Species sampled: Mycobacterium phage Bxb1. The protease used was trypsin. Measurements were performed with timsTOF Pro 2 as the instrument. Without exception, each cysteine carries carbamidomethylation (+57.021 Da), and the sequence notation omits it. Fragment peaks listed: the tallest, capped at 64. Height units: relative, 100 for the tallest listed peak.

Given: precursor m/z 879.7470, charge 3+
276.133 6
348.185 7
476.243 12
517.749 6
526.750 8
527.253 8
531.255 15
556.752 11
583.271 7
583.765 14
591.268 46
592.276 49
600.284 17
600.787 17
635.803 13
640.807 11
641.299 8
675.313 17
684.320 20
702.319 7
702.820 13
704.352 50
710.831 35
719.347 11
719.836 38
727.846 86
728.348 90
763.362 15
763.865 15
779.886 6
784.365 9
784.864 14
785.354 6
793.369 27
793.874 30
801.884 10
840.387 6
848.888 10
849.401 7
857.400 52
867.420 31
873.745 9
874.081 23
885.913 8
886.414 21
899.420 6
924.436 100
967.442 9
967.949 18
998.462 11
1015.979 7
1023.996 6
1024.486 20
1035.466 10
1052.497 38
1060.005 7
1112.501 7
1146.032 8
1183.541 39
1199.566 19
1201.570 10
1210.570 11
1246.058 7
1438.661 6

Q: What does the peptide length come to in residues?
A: The peptide has 25 residues.

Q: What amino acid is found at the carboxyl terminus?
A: The residue is lysine (K).

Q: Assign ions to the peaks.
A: 348.19: y3; 476.24: y4; 591.27: y5; 704.35: y6; 867.42: y7; 924.44: y8; 1052.50: y9; 526.75: y9^2; 1199.57: y10; 600.28: y10^2; 635.80: y11^2; 727.85: y13^2; 763.36: y14^2; 899.42: y17^2; 967.95: y18^2; 1024.49: y19^2; 1060.01: y20^2; 840.39: b8; 998.46: b10; 1112.50: b11; 556.75: b11^2; 1183.54: b12; 592.28: b12^2; 640.81: b13^2; 684.32: b14^2; 1438.66: b15; 719.84: b15^2; 793.37: b16^2; 857.40: b17^2; 885.91: b18^2; 967.44: b19^2; 1024.00: b20^2; 1246.06: b24^2; 849.40: y7-H2O; 1035.47: y9-NH3; 517.75: y9-H2O^2; 1015.98: y19-NH3^2; 583.27: b12-H2O^2; 583.77: b12-NH3^2; 675.31: b14-H2O^2; 710.83: b15-H2O^2; 784.37: b16-H2O^2; 784.86: b16-NH3^2; 848.89: b17-NH3^2; 873.75: precursor-H2O^3; 874.08: precursor-NH3^3; 276.13: internal-FQ; 531.26: internal-PSAFQ; 527.25: y9^2+i; 600.79: y10^2+i; 728.35: y13^2+i; 763.87: y14^2+i; 793.87: b16^2+i

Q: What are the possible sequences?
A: AFDNAALHGTNAPSAFQGYLDQSNK
Reliability: confident, 99%

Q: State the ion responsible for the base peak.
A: For m/z 924.436, the assignment is y8: the last 8 residues (GYLDQSNK), charge 1+.

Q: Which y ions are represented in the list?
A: y3, y4, y5, y6, y7, y8, y9, y10, y11, y13, y14, y17, y18, y19 and y20.

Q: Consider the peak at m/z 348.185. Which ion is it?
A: The ion y3 accounts for m/z 348.185: the last 3 residues (SNK), charge 1+.